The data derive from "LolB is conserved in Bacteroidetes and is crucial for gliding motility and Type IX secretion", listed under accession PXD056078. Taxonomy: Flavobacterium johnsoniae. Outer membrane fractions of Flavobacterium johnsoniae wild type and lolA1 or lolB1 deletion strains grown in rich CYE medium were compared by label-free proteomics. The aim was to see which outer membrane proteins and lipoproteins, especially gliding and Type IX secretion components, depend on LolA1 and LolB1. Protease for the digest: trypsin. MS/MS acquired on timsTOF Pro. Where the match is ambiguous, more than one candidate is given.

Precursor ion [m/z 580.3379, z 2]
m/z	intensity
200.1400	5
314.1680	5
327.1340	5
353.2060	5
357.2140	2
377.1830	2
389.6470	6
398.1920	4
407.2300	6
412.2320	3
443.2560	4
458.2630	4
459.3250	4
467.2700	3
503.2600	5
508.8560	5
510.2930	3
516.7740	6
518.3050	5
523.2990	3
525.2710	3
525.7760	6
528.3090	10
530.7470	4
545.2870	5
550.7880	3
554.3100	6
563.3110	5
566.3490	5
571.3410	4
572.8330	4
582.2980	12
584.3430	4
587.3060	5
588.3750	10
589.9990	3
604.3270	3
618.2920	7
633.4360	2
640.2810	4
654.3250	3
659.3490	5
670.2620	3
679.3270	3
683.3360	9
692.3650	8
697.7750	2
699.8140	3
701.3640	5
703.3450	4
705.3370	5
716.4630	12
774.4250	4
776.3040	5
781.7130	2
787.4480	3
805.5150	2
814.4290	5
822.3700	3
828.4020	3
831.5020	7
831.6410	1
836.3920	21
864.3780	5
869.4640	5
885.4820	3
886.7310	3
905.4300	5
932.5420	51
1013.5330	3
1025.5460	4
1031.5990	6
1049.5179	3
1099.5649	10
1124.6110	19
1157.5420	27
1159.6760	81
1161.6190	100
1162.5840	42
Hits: {"NITDKELAKK": "99%"}
Molecular formula: C50H90N14O17 | Monoisotopic mass: 1158.6608 Da | Precursor error: +0.4 ppm | Share of listed intensity explained: 29% | Backbone bonds with an ion: 7 of 9 | Residues the ladder does not order: N1-I2
Matched peaks:
a2 200.1400
y8-NH3++ 458.2630
y4 459.3250
p-H2O++ 571.3410
y5 588.3750
b6-H2O 683.3360
y6 716.4630
b7 814.4290
y7 831.5020
b8 885.4820
y8 932.5420
p 1159.6760